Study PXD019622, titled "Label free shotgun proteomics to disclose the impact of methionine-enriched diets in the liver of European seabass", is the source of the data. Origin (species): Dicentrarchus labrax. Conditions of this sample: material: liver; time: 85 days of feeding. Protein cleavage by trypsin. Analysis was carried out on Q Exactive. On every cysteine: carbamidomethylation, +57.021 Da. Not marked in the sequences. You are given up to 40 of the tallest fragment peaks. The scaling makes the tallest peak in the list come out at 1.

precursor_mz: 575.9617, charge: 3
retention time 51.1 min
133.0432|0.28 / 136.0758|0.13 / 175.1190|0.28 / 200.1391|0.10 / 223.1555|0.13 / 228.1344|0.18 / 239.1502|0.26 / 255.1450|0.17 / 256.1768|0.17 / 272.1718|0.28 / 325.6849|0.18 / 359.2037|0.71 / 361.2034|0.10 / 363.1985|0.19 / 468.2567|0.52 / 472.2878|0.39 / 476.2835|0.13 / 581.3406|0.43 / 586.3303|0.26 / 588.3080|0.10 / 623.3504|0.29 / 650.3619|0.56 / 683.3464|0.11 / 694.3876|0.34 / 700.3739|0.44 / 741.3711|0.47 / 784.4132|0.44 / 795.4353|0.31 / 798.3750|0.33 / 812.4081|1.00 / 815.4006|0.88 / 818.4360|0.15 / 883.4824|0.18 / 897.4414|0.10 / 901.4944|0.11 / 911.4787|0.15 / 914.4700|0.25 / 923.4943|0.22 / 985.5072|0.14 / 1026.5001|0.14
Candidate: VRPDLCAVDNNISPR (0.99)
Formula: C71H120N24O24S
Monoisotopic mass: 1724.8628 Da
Mass error: +0.3 ppm
Share of listed intensity explained: 74%
Backbone bonds with an ion: 12 of 14
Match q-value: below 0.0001
Protein: 2-amino-3-carboxymuconate-6-semialdehyde decarboxylase (acmsd, A0A8C4F9M6)
Protein positions: 242-256
Organism: Dicentrarchus labrax
Observed mass: 1724.863 Da
What each peak is: 812.4081 is b7, 815.4006 is y7, 359.2037 is y3, 468.2567 is b4, 741.3711 is b6, 784.4132 is a7, 700.3739 is y6, 581.3406 is b5, 472.2878 is y4, 798.3750 is y7-NH3, 133.0432 is immonium C(cam), 175.1190 is y1, 272.1718 is y2, 239.1502 is b2-NH3, 586.3303 is y5, 914.4700 is y8, 228.1344 is y4-NH3²⁺, 883.4824 is a8, 255.1450 is y2-NH3, 256.1768 is b2, 911.4787 is b8, 985.5072 is y9, 1026.5001 is b9, 683.3464 is y6-NH3, 897.4414 is y8-NH3